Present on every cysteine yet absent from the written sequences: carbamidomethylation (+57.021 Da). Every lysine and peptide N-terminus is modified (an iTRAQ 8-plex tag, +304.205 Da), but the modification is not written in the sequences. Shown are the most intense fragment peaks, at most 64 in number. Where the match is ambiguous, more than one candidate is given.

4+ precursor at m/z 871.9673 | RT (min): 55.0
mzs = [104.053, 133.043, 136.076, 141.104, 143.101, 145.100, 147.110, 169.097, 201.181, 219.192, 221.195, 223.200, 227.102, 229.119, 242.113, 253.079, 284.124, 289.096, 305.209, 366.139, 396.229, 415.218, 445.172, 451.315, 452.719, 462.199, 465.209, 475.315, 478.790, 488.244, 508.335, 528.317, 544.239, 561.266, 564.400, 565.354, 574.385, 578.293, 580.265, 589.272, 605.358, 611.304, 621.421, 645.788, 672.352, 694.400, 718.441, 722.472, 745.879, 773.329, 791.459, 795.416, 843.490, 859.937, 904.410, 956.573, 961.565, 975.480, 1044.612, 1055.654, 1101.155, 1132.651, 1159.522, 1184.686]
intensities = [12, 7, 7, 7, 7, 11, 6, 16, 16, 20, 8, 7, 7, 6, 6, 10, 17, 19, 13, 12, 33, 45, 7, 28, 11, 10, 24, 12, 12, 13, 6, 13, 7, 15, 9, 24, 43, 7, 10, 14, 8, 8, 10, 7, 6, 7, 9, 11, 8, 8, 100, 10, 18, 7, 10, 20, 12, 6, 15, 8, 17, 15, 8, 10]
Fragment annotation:
- imm. M, 104.053
- y1, 451.315
- y2, 564.400
- y3, 621.421
- b10^2, 672.352
- y4, 722.472
- b11^2, 745.879
- b12^2, 795.416
- b13^2, 859.937
Potential peptides:
1. FSAIHAEAPDFVEM[Oxidation]SVEQEILVTGIK: probable, 90%
PTMs: oxidation on M14
Chemical formula: C143[13C]14H250N36[15N]2O48S
Calculated mass: 3483.8421 Da
Mass error: -0.6 ppm
Explained intensity: 11%
Backbone bonds with an ion: 8 of 25
Precursor neutral mass: 3483.840 Da
Specificity: one end was not made by the enzyme

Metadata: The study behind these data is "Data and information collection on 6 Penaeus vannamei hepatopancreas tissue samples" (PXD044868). This one is from Penaeus vannamei. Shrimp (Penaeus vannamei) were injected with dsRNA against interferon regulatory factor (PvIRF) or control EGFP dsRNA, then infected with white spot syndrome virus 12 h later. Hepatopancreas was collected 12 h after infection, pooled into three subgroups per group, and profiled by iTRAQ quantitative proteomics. Sample conditions: material: hepatopancreas; treatment: white spot syndrome virus infection; time: 12 h post infection. The protease here was trypsin. The instrument used was Q Exactive HF.